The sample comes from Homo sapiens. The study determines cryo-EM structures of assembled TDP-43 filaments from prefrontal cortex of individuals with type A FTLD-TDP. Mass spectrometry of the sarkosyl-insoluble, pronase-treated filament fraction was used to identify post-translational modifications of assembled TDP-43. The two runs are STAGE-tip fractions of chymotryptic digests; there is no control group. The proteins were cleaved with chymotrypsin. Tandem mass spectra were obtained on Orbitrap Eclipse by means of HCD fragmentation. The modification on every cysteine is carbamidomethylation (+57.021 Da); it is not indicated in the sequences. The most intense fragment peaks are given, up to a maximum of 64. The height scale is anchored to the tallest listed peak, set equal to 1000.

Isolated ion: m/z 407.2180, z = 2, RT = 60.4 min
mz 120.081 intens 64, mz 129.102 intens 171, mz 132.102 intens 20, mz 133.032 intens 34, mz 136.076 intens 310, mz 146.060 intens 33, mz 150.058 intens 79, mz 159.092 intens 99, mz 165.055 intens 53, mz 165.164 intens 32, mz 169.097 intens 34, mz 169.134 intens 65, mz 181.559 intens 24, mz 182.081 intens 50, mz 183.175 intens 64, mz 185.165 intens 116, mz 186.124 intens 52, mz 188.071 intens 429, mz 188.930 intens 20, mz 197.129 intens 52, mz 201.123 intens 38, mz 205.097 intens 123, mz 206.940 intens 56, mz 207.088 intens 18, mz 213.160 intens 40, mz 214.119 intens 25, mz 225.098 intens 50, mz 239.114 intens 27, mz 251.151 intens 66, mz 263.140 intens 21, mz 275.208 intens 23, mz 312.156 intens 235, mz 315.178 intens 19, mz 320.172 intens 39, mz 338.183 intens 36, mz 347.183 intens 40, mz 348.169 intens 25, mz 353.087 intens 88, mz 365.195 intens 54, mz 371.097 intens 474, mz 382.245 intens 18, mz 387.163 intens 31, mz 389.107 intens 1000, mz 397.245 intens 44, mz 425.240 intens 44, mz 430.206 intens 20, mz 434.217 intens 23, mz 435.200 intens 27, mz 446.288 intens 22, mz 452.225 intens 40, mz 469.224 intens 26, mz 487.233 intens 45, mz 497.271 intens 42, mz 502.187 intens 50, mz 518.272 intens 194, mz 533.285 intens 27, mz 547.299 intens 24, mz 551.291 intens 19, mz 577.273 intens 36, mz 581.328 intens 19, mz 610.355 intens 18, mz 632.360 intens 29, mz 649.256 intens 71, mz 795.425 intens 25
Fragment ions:
y1+	150.06
a2+	186.12
b2+	214.12
y2+	263.14
y4-H2O+	469.22
y4+	487.23
b5-H2O+	533.29
b5+	551.29
Possible sequences:
1. VNLHSLM | 30%
2. HLSNVLM | 20%
The fragments do not clearly separate these candidates.